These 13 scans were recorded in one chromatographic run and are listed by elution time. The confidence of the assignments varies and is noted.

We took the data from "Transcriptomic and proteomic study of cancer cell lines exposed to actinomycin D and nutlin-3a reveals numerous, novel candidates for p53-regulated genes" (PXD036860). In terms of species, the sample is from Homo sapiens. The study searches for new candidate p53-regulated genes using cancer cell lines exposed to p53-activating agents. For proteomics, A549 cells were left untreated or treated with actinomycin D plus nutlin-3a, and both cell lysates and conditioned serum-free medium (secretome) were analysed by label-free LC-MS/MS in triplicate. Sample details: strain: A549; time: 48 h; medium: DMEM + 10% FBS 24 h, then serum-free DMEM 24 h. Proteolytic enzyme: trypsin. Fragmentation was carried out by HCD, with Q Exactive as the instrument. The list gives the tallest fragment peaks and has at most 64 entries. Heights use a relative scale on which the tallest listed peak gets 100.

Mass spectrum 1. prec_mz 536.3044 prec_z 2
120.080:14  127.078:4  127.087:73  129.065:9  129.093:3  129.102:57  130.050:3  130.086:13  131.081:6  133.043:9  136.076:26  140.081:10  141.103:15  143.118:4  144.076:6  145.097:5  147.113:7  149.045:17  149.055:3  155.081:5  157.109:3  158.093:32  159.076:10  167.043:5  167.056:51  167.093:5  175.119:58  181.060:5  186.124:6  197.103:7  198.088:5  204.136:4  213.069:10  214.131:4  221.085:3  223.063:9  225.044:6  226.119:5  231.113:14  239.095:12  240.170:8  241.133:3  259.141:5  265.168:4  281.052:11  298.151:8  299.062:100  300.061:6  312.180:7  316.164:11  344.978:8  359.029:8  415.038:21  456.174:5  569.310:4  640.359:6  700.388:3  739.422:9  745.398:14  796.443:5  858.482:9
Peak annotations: {"y(1)-H2O": 157.109, "y(1)-NH3": 158.093, "y(1)": 175.119, "b(1)": 214.131, "y(2)-NH3": 259.141, "y(3)-NH3": 316.164, "b(6)": 640.359, "b(7)": 739.422, "y(8)": 745.398, "b(8)": 796.443, "y(9)": 858.482}
Potential peptides:
1. [Carbamidomethyl]-RLGGQAVGTR: 0.75
Precursor neutral mass: 1070.594 Da

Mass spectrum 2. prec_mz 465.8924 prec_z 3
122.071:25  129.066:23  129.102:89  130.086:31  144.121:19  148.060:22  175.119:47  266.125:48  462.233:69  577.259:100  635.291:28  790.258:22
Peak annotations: {"b(1)": 129.066, "y(1)": 175.119, "b(2)": 266.125, "y(4)": 462.233, "y(5)": 577.259, "b(6)": 635.291}
Potential peptides:
1. [Carbamidomethyl]-AHPASNAIDGTER: 0.75
2. AH[Carbamidomethyl]PASNAIDGTER: 0.15
These differ only in where the modification sits.
Organism: Homo sapiens
Precursor neutral mass: 1394.655 Da

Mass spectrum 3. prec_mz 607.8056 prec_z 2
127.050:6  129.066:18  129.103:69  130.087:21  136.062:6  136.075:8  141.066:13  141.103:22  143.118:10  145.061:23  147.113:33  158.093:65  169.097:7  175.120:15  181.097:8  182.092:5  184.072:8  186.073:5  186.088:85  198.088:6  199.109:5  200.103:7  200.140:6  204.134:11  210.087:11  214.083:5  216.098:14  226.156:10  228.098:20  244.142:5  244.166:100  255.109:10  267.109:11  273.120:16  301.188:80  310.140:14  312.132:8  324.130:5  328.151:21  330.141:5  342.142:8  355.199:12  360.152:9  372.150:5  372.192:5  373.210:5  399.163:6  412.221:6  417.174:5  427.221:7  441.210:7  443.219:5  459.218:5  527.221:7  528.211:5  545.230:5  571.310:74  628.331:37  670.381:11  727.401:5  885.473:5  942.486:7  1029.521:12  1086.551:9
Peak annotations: {"internal GS-H2O": 127.050, "b(1)": 129.066, "y(1)-H2O": 129.103, "y(1)-NH3": 130.087, "internal GS": 145.061, "y(1)": 147.113, "a(2)": 158.093, "internal PT-H2O": 181.097, "b(2)": 186.088, "internal SQ-H2O": 198.088, "internal PT": 199.109, "internal SQ": 216.098, "y(2)-H2O": 226.156, "y(2)": 244.166, "b(3)-H2O": 255.109, "b(3)": 273.120, "internal PTE-H2O": 310.140, "b(4)-H2O": 312.132, "internal PTE": 328.151, "b(4)": 330.141, "y(3)-H2O": 355.199, "internal SGSQ": 360.152, "internal GSQV": 372.192, "y(3)": 373.210, "b(5)-H2O": 399.163, "internal SQVP": 412.221, "b(5)": 417.174, "internal VPTE": 427.221, "b(6)-H2O": 527.221, "b(6)-NH3": 528.211, "b(6)": 545.230, "y(5)": 571.310, "y(6)": 670.381, "y(8)": 885.473, "y(9)": 942.486, "y(10)": 1029.521, "y(11)": 1086.551}
Potential peptides:
1. [Carbamidomethyl]-AGSGSQVPTEPK: 0.90
Calculated mass: 1213.5939 Da
Organism: Homo sapiens
Precursor neutral mass: 1213.597 Da

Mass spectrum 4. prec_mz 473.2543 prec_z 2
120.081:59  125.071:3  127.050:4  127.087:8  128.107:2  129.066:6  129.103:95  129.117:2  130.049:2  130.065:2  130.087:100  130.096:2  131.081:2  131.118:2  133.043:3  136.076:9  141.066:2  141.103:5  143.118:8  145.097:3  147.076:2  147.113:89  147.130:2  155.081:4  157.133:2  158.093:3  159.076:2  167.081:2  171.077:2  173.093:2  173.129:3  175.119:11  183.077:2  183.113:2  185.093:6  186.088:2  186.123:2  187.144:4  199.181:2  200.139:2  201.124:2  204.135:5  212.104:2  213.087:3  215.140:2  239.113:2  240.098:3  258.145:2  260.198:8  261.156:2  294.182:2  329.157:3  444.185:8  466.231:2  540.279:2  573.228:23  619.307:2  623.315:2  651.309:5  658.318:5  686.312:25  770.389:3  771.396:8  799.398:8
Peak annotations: {"y(1)-H2O": 129.103, "y(1)-NH3": 130.087, "y(1)": 147.113, "y(2)": 260.198, "b(2)": 329.157, "b(3)": 444.185, "b(4)": 573.228, "a(5)": 658.318, "b(5)": 686.312, "y(6)-H2O": 771.396, "b(6)": 799.398}
Potential peptides:
1. RD[Carbamidomethyl]DELIK: 0.25
2. [Carbamidomethyl]-RDDELIK: 0.20
These differ only in where the modification sits.
Precursor neutral mass: 944.494 Da

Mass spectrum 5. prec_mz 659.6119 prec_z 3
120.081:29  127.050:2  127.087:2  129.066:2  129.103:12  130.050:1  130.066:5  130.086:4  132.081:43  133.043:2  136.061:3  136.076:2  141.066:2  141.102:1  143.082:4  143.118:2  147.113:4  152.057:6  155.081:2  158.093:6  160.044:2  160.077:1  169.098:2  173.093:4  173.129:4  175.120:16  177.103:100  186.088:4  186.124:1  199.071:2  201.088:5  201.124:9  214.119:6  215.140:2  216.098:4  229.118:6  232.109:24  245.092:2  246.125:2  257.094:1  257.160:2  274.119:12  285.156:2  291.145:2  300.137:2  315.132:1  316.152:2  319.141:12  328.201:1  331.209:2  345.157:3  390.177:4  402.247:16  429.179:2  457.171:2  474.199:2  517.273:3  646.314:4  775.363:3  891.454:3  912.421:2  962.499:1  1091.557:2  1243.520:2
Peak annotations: {"imm. F": 120.081, "internal AG": 129.066, "imm. C(cam)": 133.043, "y(1)-NH3": 158.093, "internal AE-CO": 173.093, "y(1)": 175.120, "a(1)": 177.103, "internal NA": 186.088, "internal AE": 201.088, "internal SQ": 216.098, "y(2)-NH3": 257.160, "a(2)": 291.145, "internal NAE": 315.132, "b(2)": 319.141, "y(3)": 331.209, "b(3)": 390.177, "y(4)": 402.247, "y(5)": 517.273, "y(6)": 646.314, "y(7)": 775.363, "y(8)": 912.421, "y(11)": 1243.520}
Potential peptides:
1. [Carbamidomethyl]-FNAESQGC[Carbamidomethyl]NHEEDAGVR: 0.75
Precursor neutral mass: 1975.814 Da

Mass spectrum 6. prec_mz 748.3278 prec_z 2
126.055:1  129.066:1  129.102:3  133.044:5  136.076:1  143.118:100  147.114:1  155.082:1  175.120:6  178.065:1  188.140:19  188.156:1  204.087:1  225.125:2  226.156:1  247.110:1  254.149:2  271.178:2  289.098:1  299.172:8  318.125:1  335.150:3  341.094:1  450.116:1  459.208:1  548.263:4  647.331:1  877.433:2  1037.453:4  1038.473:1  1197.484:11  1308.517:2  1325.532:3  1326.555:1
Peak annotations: {"imm. C(cam)": 133.044, "a(1)": 143.118, "y(1)": 175.120, "a(2)": 271.178, "internal QC[Carbamidomethyl]": 289.098, "b(2)": 299.172, "y(2)-NH3": 318.125, "y(2)": 335.150, "internal C[Carbamidomethyl]C[Carbamidomethyl]E": 450.116, "b(3)": 459.208, "y(4)": 548.263, "y(5)": 647.331, "y(8)": 1037.453, "y(9)": 1197.484, "y(10)-NH3": 1308.517, "y(10)": 1325.532}
Potential peptides:
1. [Carbamidomethyl]-IQC[Carbamidomethyl]C[Carbamidomethyl]ETVNVC[Carbamidomethyl]R: 0.90
Calculated mass: 1494.6378 Da
Organism: Homo sapiens
Precursor neutral mass: 1494.641 Da

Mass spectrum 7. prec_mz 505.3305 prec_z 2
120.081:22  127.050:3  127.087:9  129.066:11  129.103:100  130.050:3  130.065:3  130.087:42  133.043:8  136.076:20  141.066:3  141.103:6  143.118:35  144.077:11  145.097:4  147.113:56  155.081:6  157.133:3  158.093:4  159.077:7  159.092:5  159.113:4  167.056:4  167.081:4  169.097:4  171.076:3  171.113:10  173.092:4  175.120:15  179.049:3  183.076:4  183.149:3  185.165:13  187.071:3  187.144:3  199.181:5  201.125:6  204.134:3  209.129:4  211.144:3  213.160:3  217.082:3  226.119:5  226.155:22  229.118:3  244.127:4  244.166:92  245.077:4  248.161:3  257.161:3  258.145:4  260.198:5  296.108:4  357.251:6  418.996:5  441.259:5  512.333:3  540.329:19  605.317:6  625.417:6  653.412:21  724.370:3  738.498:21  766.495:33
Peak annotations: {"y(1)-H2O": 129.103, "y(1)-NH3": 130.087, "y(1)": 147.113, "y(2)-H2O": 226.155, "y(2)": 244.166, "y(3)": 357.251, "b(3)": 441.259, "a(4)": 512.333, "b(4)": 540.329, "a(5)": 625.417, "b(5)": 653.412, "a(6)": 738.498, "b(6)": 766.495}
Potential peptides:
1. [Carbamidomethyl]-RVQVILPK: 0.50
Precursor neutral mass: 1008.646 Da

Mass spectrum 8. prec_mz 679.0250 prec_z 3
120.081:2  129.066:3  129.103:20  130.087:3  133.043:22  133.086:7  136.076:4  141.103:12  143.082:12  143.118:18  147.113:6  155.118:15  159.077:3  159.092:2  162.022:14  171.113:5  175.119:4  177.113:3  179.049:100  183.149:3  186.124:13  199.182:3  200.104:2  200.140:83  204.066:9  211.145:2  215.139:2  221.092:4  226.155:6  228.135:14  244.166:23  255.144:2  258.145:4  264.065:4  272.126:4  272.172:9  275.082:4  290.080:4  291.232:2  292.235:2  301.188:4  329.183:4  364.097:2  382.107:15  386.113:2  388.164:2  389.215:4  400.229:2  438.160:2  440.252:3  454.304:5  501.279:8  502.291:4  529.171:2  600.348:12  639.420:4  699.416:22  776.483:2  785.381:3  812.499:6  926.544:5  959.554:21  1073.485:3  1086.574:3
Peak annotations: {"y(1)-H2O": 129.103, "y(1)-NH3": 130.087, "y(1)": 147.113, "imm. W": 159.092, "a(2)": 200.140, "y(2)-H2O": 226.155, "b(2)": 228.135, "y(2)": 244.166, "internal TGV": 258.145, "a(3)": 301.188, "b(3)": 329.183, "y(4)": 454.304, "y(6)": 639.420, "y(7)": 776.483}
Potential peptides:
1. [Carbamidomethyl]-GITGVEDKESWHGKPLPK: 0.35
Precursor neutral mass: 2034.053 Da

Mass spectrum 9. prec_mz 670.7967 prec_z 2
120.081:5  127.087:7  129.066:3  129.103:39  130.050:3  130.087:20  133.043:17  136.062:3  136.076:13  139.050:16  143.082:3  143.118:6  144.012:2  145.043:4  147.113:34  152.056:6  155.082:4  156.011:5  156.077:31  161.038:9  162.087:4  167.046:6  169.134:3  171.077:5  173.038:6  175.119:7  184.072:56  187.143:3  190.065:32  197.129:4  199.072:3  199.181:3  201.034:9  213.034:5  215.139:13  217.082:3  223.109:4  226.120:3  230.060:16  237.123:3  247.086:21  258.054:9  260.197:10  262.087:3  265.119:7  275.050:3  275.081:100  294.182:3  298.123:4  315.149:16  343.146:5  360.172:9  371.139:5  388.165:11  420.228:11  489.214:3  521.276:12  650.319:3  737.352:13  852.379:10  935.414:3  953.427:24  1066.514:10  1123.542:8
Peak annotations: {"y(1)-H2O": 129.103, "y(1)-NH3": 130.087, "imm. C(cam)": 133.043, "y(1)": 147.113, "internal LT-CO": 187.143, "a(1)": 190.065, "internal LT-H2O": 197.129, "internal TD-H2O": 199.072, "internal LT": 215.139, "internal TD": 217.082, "a(2)": 247.086, "y(2)": 260.197, "internal TC[Carbamidomethyl]": 262.087, "b(2)": 275.081, "a(3)": 360.172, "b(3)": 388.165, "y(3)": 420.228, "b(4)": 489.214, "y(4)": 521.276, "y(5)": 650.319, "y(6)": 737.352, "y(7)": 852.379, "y(8)-H2O": 935.414, "y(8)": 953.427, "y(9)": 1066.514, "y(10)": 1123.542}
Potential peptides:
1. [Carbamidomethyl]-C[Carbamidomethyl]GLTDSETC[Carbamidomethyl]LK: 0.65
Precursor neutral mass: 1339.579 Da

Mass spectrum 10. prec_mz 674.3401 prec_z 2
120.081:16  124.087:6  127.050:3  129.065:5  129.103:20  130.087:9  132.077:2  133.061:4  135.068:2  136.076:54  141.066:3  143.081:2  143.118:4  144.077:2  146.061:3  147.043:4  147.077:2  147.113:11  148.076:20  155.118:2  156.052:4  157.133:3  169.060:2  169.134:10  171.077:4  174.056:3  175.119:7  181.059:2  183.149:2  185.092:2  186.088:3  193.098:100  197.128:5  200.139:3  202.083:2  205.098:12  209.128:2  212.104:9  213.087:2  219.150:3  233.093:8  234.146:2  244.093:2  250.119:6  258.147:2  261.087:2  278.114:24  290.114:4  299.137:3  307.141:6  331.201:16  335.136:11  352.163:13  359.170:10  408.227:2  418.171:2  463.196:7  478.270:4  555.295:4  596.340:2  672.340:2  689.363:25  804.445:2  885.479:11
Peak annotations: {"imm. F": 120.081, "y(1)-H2O": 129.103, "y(1)-NH3": 130.087, "imm. Y": 136.076, "y(1)": 147.113, "internal PV-CO": 169.134, "internal PS": 185.092, "internal GQ": 186.088, "a(1)": 193.098, "internal PV": 197.128, "internal PN": 212.104, "y(2)": 234.146, "a(2)": 250.119, "b(2)": 278.114, "a(3)": 307.141, "y(3)": 331.201, "b(3)": 335.136, "internal PNF": 359.170, "internal PVPN": 408.227, "b(4)": 463.196, "y(4)": 478.270, "y(11)-H2O^2+": 555.295, "y(6)-NH3": 672.340, "y(6)": 689.363, "y(8)": 885.479}
Potential peptides:
1. [Carbamidomethyl]-YGGQPVPNFPSK: 0.70
Precursor neutral mass: 1346.666 Da

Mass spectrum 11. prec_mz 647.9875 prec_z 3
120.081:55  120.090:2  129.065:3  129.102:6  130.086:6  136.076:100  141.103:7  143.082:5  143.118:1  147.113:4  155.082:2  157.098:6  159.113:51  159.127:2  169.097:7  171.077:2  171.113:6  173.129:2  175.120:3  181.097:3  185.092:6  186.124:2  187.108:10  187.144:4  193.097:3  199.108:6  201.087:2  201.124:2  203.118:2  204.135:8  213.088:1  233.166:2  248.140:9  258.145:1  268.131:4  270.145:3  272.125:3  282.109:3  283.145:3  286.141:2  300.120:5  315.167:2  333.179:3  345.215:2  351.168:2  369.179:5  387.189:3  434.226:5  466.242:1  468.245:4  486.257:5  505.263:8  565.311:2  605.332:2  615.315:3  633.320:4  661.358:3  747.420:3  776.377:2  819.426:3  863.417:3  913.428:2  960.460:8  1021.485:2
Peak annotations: {"imm. F": 120.081, "y(1)-H2O": 129.102, "y(1)-NH3": 130.086, "imm. Y": 136.076, "internal VA-CO": 143.118, "y(1)": 147.113, "internal GV": 157.098, "a(2)": 159.113, "b(2)-H2O": 169.097, "internal VA": 171.113, "internal TV-CO": 173.129, "internal PT-H2O": 181.097, "internal PS": 185.092, "b(2)": 187.108, "internal PT": 199.108, "internal TV": 201.124, "internal PTS-H2O": 268.131, "internal DGV": 272.125, "internal PSD-H2O": 282.109, "internal PTS": 286.141, "internal PSD": 300.120, "y(2)-H2O": 315.167, "y(2)": 333.179, "internal PTST": 387.189, "y(3)": 434.226, "internal PTSTV": 486.257, "y(4)": 505.263, "y(6)": 661.358, "y(7)": 776.377, "b(8)": 819.426, "y(8)": 863.417, "y(9)": 960.460}
Potential peptides:
1. SVPTSTVFYPSDGVATE[Carbamidomethyl]K: 0.70
Precursor neutral mass: 1940.941 Da

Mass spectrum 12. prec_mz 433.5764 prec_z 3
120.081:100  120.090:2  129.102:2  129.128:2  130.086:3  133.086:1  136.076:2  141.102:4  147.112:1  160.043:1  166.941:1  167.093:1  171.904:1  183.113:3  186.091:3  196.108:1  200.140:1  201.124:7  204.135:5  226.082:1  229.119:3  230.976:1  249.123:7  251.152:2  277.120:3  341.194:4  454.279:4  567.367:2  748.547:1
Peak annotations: {"imm. F": 120.081, "y(1)-H2O": 129.102, "y(1)-NH3": 130.086, "y(1)": 147.112, "internal EV-CO": 201.124, "internal EV": 229.119, "a(2)": 249.123, "b(2)": 277.120, "y(2)": 341.194, "y(3)": 454.279, "y(4)": 567.367}
Potential peptides:
1. FEVENLILH[Carbamidomethyl]K: 0.70
Precursor neutral mass: 1297.707 Da

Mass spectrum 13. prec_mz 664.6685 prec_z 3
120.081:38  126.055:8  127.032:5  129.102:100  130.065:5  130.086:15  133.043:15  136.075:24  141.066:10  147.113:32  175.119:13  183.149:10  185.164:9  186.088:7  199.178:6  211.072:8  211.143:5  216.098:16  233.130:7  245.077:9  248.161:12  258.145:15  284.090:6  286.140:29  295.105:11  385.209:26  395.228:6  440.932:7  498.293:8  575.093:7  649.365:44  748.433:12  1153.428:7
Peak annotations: {"a(1)": 129.102, "imm. Y": 136.075, "y(1)": 175.119, "internal SQ": 216.098, "internal DE": 245.077, "a(2)": 258.145, "b(2)": 286.140, "b(3)": 385.209, "b(4)": 498.293, "y(5)": 649.365, "y(6)": 748.433}
Potential peptides:
1. [Carbamidomethyl]-VEVIGTDESQEVPYTIR: 0.35
Precursor neutral mass: 1990.984 Da